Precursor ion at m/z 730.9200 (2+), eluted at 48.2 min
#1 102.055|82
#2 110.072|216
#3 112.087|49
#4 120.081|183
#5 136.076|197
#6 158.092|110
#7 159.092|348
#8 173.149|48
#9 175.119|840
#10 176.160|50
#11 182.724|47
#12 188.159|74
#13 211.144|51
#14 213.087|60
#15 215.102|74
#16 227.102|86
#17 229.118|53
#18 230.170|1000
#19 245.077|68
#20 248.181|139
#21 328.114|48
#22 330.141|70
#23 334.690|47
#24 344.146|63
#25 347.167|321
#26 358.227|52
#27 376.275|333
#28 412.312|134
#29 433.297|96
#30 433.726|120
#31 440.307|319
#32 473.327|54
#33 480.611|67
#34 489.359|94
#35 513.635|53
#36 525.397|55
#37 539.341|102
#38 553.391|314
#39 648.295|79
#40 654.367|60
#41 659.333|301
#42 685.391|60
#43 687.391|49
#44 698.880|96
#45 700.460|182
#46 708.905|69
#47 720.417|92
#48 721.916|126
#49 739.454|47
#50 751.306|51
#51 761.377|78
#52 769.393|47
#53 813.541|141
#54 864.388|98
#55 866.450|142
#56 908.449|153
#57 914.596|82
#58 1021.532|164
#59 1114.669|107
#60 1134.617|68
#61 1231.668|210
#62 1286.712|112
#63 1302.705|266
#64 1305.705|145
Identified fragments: 175.119 y(1) +R | 347.167 y(3) +GD | 648.295 y(6) +TAE | 761.377 y(7) +I | 908.449 y(8) +F | 1021.532 y(9) +I | 1134.617 y(10) +I | 440.307 b(2) +(+229.16)-PI | 553.391 b(3) +I | 700.460 b(4) +F | 813.541 b(5) +I | 914.596 b(6) +T | 1114.669 b(8) +AE | 1286.712 b(10) +GD | 158.092 y(1)-NH3 | 330.141 y(3)-NH3 | 412.312 a(2) | 525.397 a(3) | 721.916 p-H2O++ | 102.055 imm(E) | 112.087 imm(R-NH3) | 120.081 imm(F) | 230.170 tag ion
Sequence: (+229.16)-PIIFITAEGDR (prob. 99%)
Mods: a TMT 6/10/11-plex tag on the N-terminus | Error: +1.1 ppm | Share of listed intensity explained: 52% | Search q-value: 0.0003 | From protein: histidine kinase (DQK91_03960, A0A6P1ZL53) | Location: 94-104 | Observed mass: 1459.825 Da

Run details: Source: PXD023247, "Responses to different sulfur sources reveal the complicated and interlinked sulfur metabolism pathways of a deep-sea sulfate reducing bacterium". Origin (species): Oceanidesulfovibrio marinus. Conditions of this sample: run type: fraction series; strain: CS1; material: cells. Enzyme: trypsin. Acquisition: HCD on Q Exactive Plus.